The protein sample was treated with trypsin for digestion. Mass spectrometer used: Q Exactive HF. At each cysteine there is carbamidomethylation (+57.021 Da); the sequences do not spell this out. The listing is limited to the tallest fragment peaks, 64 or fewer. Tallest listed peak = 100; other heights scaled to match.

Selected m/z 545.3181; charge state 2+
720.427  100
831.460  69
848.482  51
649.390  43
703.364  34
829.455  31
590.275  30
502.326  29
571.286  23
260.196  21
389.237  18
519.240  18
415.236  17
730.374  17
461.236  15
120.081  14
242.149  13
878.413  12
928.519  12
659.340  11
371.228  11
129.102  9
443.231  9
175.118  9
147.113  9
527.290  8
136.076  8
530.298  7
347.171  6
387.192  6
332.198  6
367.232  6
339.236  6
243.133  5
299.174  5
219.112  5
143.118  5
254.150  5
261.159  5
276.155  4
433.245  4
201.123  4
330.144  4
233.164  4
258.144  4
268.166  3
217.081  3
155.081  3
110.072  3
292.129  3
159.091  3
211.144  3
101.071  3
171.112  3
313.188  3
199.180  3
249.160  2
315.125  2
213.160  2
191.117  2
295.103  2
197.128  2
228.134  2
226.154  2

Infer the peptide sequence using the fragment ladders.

For the precursor at m/z 545.3181 in charge state 2+, the neutral mass is 1088.622 Da.

y series (read from the C-terminus; start 19.018, water plus a proton):
y1 147.113: +128.095 = K
y2 260.196: +113.083 = L/I
y3 389.237: +129.041 = E
y4 502.326: +113.089 = L/I
y5 649.390: +147.064 = F
y6 720.427: +71.037 = A
y7 848.482: +128.055 = Q
From the last y ion to the whole peptide (MH+): 241.15 = maybe L/I + Q; order not shown

The steps fix [241.15]QAFLELK, where a mass stands for residues that they leave open. I and L are not distinguished.

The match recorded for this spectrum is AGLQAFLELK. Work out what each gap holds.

AGL weighs 241.143, for the gap of 241.15.
Peptide mass: 1088.623 Da (calculated).

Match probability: 99%
Explained peaks: 147.11: y1; 260.20: y2; 389.24: y3; 502.33: y4; 649.39: y5; 720.43: y6; 848.48: y7; 242.15: b3; 129.10: y1-H2O; 371.23: y3-H2O; 831.46: y7-NH3; 571.29: b6-NH3; 101.07: a2; 143.12: int(GL-CO); 171.11: int(GL); 191.12: int(AF-CO); 219.11: int(AF); 233.16: int(FL-CO); 243.13: int(LE); 261.16: int(FL); 313.19: int(LQA); 332.20: int(AFL); 347.17: int(QAF); 461.24: int(AFLE); 120.08: imm(F)